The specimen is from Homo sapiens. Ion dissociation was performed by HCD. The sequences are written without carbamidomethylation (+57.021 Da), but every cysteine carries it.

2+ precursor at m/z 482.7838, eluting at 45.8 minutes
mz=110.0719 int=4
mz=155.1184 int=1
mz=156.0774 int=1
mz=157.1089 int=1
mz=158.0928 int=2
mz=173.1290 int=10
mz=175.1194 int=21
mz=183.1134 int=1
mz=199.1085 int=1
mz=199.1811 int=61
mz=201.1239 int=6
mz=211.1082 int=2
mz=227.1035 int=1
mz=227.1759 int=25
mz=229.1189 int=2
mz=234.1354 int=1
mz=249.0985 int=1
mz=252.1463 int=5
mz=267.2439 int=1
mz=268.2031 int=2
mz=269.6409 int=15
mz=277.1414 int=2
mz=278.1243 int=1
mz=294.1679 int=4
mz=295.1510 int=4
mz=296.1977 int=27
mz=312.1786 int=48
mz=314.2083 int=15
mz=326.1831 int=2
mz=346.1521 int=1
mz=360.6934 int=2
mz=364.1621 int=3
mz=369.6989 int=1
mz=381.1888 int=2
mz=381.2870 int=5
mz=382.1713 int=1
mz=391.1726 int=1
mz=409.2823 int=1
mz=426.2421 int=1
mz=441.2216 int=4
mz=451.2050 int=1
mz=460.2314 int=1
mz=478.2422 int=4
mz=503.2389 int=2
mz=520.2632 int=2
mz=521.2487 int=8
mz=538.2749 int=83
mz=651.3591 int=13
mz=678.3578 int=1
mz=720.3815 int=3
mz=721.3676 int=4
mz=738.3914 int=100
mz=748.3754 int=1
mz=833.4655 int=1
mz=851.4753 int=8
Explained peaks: 175.1194 y1+, 312.1786 y2+, 441.2216 y3+, 538.2749 y4+, 269.6409 y4++, 651.3591 y5+, 326.1831 y5++, 738.3914 y6+, 369.6989 y6++, 851.4753 y7+, 426.2421 y7++, 227.1759 b2+, 314.2083 b3+, 157.1089 y1-H2O+, 158.0928 y1-NH3+, 294.1679 y2-H2O+, 295.1510 y2-NH3+, 520.2632 y4-H2O+, 521.2487 y4-NH3+, 720.3815 y6-H2O+, 721.3676 y6-NH3+, 360.6934 y6-H2O++, 833.4655 y7-H2O+, 296.1977 b3-H2O+, 409.2823 b4-H2O+, 199.1811 a2+, 173.1290 internal LS-CO, 183.1134 internal LS-H2O, 199.1085 internal PE-CO, 201.1239 internal LS, 227.1035 internal PE, 346.1521 internal PEH-H2O, 364.1621 internal PEH, 110.0719 immonium H
Peptide: LLSLPEHR (near certain, 99%)
Modifications: none | Elemental formula: C43H73N13O12 | Precursor error: +3.0 ppm | Share of listed intensity explained: 93%